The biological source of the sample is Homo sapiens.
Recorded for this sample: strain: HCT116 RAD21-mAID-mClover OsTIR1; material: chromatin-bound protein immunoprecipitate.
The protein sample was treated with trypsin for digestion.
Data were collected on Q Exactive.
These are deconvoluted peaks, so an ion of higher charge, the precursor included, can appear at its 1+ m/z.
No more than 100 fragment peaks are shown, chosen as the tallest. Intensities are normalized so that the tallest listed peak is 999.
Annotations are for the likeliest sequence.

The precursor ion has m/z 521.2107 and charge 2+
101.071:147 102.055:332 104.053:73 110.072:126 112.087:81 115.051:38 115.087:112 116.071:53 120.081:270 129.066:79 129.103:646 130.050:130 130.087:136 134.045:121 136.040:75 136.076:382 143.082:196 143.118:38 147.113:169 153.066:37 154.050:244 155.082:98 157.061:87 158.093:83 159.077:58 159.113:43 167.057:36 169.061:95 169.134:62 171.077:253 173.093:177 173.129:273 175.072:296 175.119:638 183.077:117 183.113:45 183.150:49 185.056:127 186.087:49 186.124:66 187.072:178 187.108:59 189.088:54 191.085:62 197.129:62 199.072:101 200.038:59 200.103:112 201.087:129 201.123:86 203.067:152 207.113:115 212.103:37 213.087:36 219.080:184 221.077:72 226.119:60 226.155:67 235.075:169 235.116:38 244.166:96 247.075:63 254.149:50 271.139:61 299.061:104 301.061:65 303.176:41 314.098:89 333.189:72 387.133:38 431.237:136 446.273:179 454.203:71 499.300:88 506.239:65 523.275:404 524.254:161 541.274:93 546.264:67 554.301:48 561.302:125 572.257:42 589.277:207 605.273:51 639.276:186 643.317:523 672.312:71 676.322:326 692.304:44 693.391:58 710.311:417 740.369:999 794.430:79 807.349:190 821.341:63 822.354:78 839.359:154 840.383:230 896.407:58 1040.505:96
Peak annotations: y6+ = 710.311; imm(E) = 102.055; a2+ = 175.072; imm(F) = 120.081; y5+ = 639.276; y4+ = 524.254; y7+ = 839.359; b2+ = 203.067; b2-H2O+ = 185.056; y1+ = 134.045; b3-H2O+ = 314.098; imm(R-NH3) = 112.087; y2+ = 221.077; y4-H2O+ = 506.239; b7+ = 821.341; y6-H2O+ = 692.304
Possible identities:
1. DSEADRFSD | strong, 90%
Molecular formula: C41H60N12O20
Precursor error: +2.1 ppm
Share of listed intensity explained: 19%
Protein: Nuclear pore membrane glycoprotein 210 (NUP210, Q8TEM1)
Protein's organism: Homo sapiens
Termini: one end was not made by the enzyme
Order not shown by the fragments: D1-S2, R6-F7